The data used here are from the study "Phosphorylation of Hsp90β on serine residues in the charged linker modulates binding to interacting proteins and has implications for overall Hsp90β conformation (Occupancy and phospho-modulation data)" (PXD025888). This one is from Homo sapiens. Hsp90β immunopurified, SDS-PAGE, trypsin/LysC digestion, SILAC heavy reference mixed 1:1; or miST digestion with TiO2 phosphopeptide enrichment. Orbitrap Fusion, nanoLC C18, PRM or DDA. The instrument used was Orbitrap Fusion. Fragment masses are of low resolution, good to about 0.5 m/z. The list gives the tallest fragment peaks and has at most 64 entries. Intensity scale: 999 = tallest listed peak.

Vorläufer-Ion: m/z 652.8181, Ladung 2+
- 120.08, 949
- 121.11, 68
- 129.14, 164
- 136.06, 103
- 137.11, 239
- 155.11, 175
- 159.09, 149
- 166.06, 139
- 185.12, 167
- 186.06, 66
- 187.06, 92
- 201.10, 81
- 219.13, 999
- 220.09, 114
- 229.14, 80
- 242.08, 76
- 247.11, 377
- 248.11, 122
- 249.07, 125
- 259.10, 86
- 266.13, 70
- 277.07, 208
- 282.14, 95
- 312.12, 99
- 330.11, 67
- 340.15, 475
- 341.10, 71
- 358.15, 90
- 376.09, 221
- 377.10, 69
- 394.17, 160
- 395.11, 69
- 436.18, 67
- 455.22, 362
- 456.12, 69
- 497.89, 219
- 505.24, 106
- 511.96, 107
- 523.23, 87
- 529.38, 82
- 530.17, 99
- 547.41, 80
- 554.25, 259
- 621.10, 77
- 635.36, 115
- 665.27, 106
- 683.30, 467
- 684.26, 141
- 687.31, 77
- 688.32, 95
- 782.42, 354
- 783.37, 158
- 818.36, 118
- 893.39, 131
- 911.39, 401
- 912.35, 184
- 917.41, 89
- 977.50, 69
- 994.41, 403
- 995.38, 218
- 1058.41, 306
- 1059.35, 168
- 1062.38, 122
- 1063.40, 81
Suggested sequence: FVM(ox)EVEVDGQK(+8)
Probability correct: 0.99
PTMs: oxidation on M3 and a heavy SILAC label on K11; Calculated mass: 1303.6210 Da; Error: +0.5 ppm; Share of listed intensity explained: 52%; Order not fixed by the main ion series: F1-V2, G9-Q10
What each peak is:
137.11 → y1-H2O
155.11 → y1
219.13 → a2
229.14 → b2-H2O
247.11 → b2
266.13 → y2-NH3
340.15 → y3
376.09 → b3-H2O
394.17 → b3
455.22 → y4
505.24 → b4-H2O
523.23 → b4
554.25 → y5
665.27 → y6-H2O
683.30 → y6
684.26 → y6 isotope
782.42 → y7
783.37 → y7 isotope
893.39 → y8-H2O
911.39 → y8
912.35 → y8 isotope
1058.41 → y9
1059.35 → y9 isotope